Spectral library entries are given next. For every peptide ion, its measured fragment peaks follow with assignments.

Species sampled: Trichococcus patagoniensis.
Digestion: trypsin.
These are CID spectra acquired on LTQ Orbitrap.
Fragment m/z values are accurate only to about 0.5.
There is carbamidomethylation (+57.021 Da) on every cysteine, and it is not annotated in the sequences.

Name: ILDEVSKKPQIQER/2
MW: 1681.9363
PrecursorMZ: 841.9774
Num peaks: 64
245.02 2
279.02 3
343.94 3
357.66 2
408.13 2
410.81 2
432.21 2 y3
443.32 3
453.04 2 b4-18
456.97 5
471.04 8 b4
523.09 2
525.59 2
542.15 8 a5
545.42 3
570.08 8 b5
571.10 2 b5 M+1
606.78 8 y10(2+)
638.75 2
654.29 3
657.07 6 b6
662.54 12 y11-18(2+)
671.40 19 y11(2+)
673.51 2
674.39 2
711.03 3
713.28 4
714.56 2
728.82 14 y12(2+)
729.64 2
752.51 2
764.23 4
770.35 100 y6
771.42 15 y6 M+1
777.32 3
785.01 11 b7 or y13(2+)
785.87 7
800.66 3
809.29 9
810.25 10
810.99 2
811.89 4
823.44 7
824.77 5
833.22 19
834.17 2
880.33 2 y7-18
895.61 4
897.44 2
898.55 40 y7
899.34 3
913.39 31 b8
914.38 3 b8 M+1
977.38 3
1026.46 16 y8
1039.13 2
1113.59 35 y9
1114.65 6 y9 M+1
1138.59 2 b10
1212.70 3 y10
1251.81 3 b11
1252.63 2 b11 M+1
1361.50 2
1508.50 9 b13
Assignment confidence: firm, 99%

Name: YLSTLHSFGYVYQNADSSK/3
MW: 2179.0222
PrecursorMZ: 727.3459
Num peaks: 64
232.39 11
405.66 14
457.01 18
483.43 10
506.70 16
571.53 9
578.09 32 b5
585.53 20 b10(2+)
603.81 17
616.90 10
620.75 22
621.49 36
634.78 57 b11(2+)
635.68 36
646.87 15
658.06 18
662.07 18
669.73 11
698.55 23
702.01 15
704.28 16
709.24 29
710.14 20
711.41 17
713.28 10
715.20 69 b6
716.28 20
717.14 9
718.61 15
749.17 52 y7
760.66 23
764.10 17
780.28 45 b13(2+)
796.72 10
813.08 16
819.54 10
837.00 13
863.42 10
873.02 11 b15(2+)
873.88 17
894.98 10
904.89 11
906.67 10
908.94 10 y16(2+)
912.31 80 y8
913.47 18 y8 M+1
921.52 12
930.27 35 b16(2+)
934.09 12
944.11 12
952.30 100 y17(2+)
953.04 48
967.23 14
972.17 10
1008.65 15
1011.63 10
1034.40 13
1080.40 10
1105.14 14
1169.29 26 b10
1170.23 15 b10 M+1
1268.31 39 b11
1269.49 12 b11 M+1
1431.52 21 b12
Assignment confidence: firm, 99%

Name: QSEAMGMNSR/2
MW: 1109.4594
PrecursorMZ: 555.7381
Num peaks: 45
198.15 1
327.40 2
345.14 1
358.97 1
370.74 1
376.18 6 y3
380.79 1
392.12 1
398.86 15 b4-17
417.33 1
435.68 1
454.15 2
457.07 1
494.29 1
507.28 2
519.06 3 a5
526.19 1
528.58 3
529.68 10
534.74 3
537.86 8
540.68 2
543.24 1
546.25 8 y5-18
546.92 100 p-18(2+)
548.21 2
564.19 26 y5
571.37 1
581.32 1
586.27 2
586.92 6
609.38 2
618.58 1
626.08 1
658.56 5
659.69 2
695.29 10 y6
713.14 1
717.89 3
735.12 2
752.08 2
766.43 6 y7
844.83 1
888.25 1
895.23 1
Assignment confidence: firm, 99%

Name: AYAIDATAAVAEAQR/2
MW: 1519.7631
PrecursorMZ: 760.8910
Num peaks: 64
303.03 16 y2
356.84 17
432.46 20
503.12 29 y4
526.25 15
533.36 16
568.79 32
574.11 49 y5
576.33 21
605.28 16 b6
612.60 16
617.72 25
635.02 28
673.48 32
683.48 22
689.37 23
704.77 38
716.41 18
717.74 24
722.45 35
726.94 17
729.65 34
730.72 47
738.41 24
739.42 37
740.67 24
742.89 40
744.05 89 y7
748.43 33
751.51 89 p-18(2+)
777.08 24 b8
787.41 23
788.75 24
796.82 34
797.99 31
815.57 17
830.07 49
847.78 16
848.44 32 b9
861.44 54
862.46 31
926.32 25
927.09 25
929.15 24 b10-18
947.25 100 b10
949.55 17
961.48 21
962.31 49
963.22 22
982.80 19
987.52 15 y10
1007.34 96
1008.21 47
1009.35 29
1018.14 86 b11
1018.99 16 b11 M+1
1025.14 23
1033.31 36
1035.66 15
1102.21 16 y11
1147.17 52 b12
1218.16 22
1325.61 17
1381.64 24
Assignment confidence: firm, 99%